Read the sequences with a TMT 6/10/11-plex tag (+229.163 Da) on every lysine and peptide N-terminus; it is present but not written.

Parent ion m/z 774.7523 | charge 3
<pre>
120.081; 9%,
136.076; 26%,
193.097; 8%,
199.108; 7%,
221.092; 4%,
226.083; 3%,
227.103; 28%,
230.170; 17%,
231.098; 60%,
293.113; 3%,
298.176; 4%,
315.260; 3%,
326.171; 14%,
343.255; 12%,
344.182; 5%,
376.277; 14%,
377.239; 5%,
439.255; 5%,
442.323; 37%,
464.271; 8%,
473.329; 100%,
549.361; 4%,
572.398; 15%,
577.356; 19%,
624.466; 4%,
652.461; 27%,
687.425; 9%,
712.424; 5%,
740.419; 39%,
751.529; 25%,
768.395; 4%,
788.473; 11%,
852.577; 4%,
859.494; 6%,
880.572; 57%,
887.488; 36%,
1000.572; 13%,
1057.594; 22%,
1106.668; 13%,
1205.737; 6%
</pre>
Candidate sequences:
1) FSLYFLGYENATDVPK (confidence 99%)
Calculated mass: 2321.2349 Da; Share of listed intensity explained: 54%; Backbone bonds with an ion: 12 of 15; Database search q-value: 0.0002; Organism: Drosophila melanogaster; Precursor neutral mass: 2321.235 Da
Annotated peaks: 120.081 (imm F); 136.076 (imm Y); 193.097 (internal GY-CO); 221.092 (internal GY); 230.170 (cleaved tag); 293.113 (internal YE); 376.277 (y1+); 377.239 (b1+); 464.271 (b2+); 473.329 (y2+); 549.361 (a3+); 572.398 (y3+); 577.356 (b3+); 687.425 (y4+); 712.424 (a4+); 740.419 (b4+); 788.473 (y5+); 859.494 (a5+); 887.488 (b5+); 1000.572 (b6+); 1057.594 (b7+)

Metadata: Taxonomy: Drosophila melanogaster. Sample conditions: run type: fraction series; strain: w1118; material: thorax (skeletal muscle), male; mixed conditions: age 1 week and 8 weeks; fraction: 14. Digestion: trypsin. Run on Orbitrap Fusion, fragmented with HCD.